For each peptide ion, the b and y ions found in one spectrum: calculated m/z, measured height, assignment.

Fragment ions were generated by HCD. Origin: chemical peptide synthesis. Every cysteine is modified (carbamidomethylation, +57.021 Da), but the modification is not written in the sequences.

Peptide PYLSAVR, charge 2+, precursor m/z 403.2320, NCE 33
mz 175.1190 h 37 label y1+
mz 261.1234 h 24 label b2+
mz 274.1874 h 3 label y2+
mz 345.2245 h 5 label y3+
mz 374.2074 h 1 label b3+
mz 432.2565 h 45 label y4+
mz 545.3406 h 100 label y5+
mz 708.4039 h 93 label y6+

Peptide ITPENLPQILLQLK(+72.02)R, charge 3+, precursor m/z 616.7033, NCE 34
mz 175.1190 h 21 label y1+
mz 215.1390 h 22 label b2+
mz 308.6925 h 1 label y4++
mz 365.2345 h 2 label y5++
mz 375.2350 h 18 label y2+
mz 488.3191 h 34 label y3+
mz 555.2773 h 10 label b5+
mz 590.8743 h 6 label y9++
mz 616.3777 h 95 label y4+
mz 668.3614 h 16 label b6+
mz 729.4617 h 100 label y5+
mz 765.4141 h 4 label b7+
mz 817.4854 h 1 label y13++
mz 842.5458 h 58 label y6+
mz 893.4727 h 16 label b8+
mz 955.6299 h 26 label y7+
mz 1006.5568 h 6 label b9+
mz 1083.6885 h 7 label y8+
mz 1119.6409 h 1 label b10+
mz 1180.7412 h 51 label y9+
mz 1293.8253 h 3 label y10+
mz 1407.8682 h 4 label y11+

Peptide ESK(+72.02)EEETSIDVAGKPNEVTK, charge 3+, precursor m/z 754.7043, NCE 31
mz 147.1128 h 59 label y1+
mz 217.0819 h 14 label b2+
mz 248.1605 h 38 label y2+
mz 347.2289 h 29 label y3+
mz 417.1980 h 47 label b3+
mz 472.2640 h 31 label y9++
mz 476.2715 h 12 label y4+
mz 521.7982 h 17 label y10++
mz 546.2406 h 7 label b4+
mz 553.2484 h 4 label b9++
mz 579.3117 h 29 label y11++
mz 590.3144 h 12 label y5+
mz 635.8537 h 5 label y12++
mz 675.2832 h 14 label b5+
mz 679.3698 h 41 label y13++
mz 687.3672 h 89 label y6+
mz 724.3254 h 3 label b13++
mz 729.8936 h 35 label y14++
mz 788.3729 h 2 label b14++
mz 794.4149 h 28 label y15++
mz 804.3257 h 14 label b6+
mz 815.4622 h 35 label y7+
mz 858.9362 h 100 label y16++
mz 872.4836 h 67 label y8+
mz 923.4575 h 66 label y17++
mz 943.5208 h 67 label y9+
mz 958.4420 h 1 label b17++
mz 1023.5155 h 18 label y18++
mz 1042.5891 h 34 label y10+
mz 1058.5000 h 1 label b19++
mz 1067.0315 h 3 label y19++
mz 1157.6161 h 54 label y11+
mz 1220.5165 h 7 label b10+
mz 1270.7002 h 4 label y12+
mz 1357.7322 h 10 label y13+
mz 1458.7799 h 1 label y14+

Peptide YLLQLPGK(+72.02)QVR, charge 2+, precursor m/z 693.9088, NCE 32
mz 175.1190 h 17 label y1+
mz 274.1874 h 3 label y2+
mz 277.1547 h 40 label b2+
mz 378.7218 h 15 label y6++
mz 390.2387 h 8 label b3+
mz 402.2459 h 1 label y3+
mz 435.2638 h 2 label y7++
mz 518.2973 h 6 label b4+
mz 602.3621 h 2 label y4+
mz 631.3813 h 2 label b5+
mz 659.3835 h 1 label y5+
mz 756.4363 h 100 label y6+
mz 869.5203 h 15 label y7+
mz 997.5789 h 19 label y8+
mz 1110.6630 h 16 label y9+

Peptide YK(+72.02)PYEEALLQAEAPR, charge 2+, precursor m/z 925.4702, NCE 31
mz 175.1190 h 27 label y1+
mz 272.1717 h 27 label y2+
mz 343.2088 h 15 label y3+
mz 364.1867 h 69 label b2+
mz 461.2395 h 3 label b3+
mz 472.2514 h 15 label y4+
mz 543.2885 h 30 label y5+
mz 590.3002 h 9 label b9++
mz 624.3028 h 7 label b4+
mz 654.3295 h 4 label b10++
mz 671.3471 h 18 label y6+
mz 743.8804 h 8 label y13++
mz 754.3694 h 1 label b12++
mz 784.4312 h 30 label y7+
mz 789.8879 h 4 label b13++
mz 843.9385 h 4 label y14++
mz 882.3880 h 1 label b6+
mz 897.5153 h 17 label y8+
mz 968.5524 h 17 label y9+
mz 1066.5092 h 7 label b8+
mz 1097.5950 h 16 label y10+
mz 1179.5933 h 3 label b9+
mz 1226.6376 h 15 label y11+
mz 1389.7009 h 8 label y12+
mz 1486.7537 h 100 label y13+
mz 1686.8698 h 1 label y14+